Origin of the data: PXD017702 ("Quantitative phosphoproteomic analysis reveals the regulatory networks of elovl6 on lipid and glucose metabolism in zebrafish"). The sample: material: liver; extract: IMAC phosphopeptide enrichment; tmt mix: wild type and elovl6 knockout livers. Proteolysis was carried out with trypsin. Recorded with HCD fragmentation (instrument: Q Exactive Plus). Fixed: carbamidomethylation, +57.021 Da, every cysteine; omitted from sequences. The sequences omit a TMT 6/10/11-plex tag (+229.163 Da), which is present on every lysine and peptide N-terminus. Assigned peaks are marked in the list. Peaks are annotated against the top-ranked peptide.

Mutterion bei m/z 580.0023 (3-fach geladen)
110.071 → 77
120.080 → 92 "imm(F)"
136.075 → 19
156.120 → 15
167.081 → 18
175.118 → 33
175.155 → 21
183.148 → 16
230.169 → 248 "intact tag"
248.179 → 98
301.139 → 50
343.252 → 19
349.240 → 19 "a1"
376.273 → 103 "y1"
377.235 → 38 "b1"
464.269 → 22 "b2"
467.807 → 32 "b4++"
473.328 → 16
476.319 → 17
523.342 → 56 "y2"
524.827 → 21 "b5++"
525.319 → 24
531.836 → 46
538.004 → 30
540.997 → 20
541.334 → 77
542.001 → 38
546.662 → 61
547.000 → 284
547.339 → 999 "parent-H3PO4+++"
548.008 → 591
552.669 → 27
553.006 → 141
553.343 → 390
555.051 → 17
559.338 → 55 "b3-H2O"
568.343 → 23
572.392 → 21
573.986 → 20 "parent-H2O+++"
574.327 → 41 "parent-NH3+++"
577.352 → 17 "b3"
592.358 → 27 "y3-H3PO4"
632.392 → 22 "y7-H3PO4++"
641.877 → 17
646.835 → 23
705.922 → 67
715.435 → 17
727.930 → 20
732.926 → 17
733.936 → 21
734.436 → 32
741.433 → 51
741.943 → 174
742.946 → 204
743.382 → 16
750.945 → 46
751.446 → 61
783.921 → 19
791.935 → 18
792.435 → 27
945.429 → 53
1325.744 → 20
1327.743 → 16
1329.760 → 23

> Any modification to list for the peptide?
Yes. What should be reported: phosphorylation on S6.

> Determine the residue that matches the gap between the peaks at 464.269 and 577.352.
Gap: 113.083 | Match: leucine or isoleucine (L/I) | Residue mass: 113.084

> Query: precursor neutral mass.
Computed: 1736.985 Da. Method: (m/z − 1.00728) × 3.

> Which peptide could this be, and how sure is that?
FSLKNS(+79.97)FK
Assignment confidence: high

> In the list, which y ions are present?
y1 and y2.

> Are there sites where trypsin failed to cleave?
Count: 1. Location: after K4.

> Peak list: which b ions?
b1, b2, b3, b4 and b5.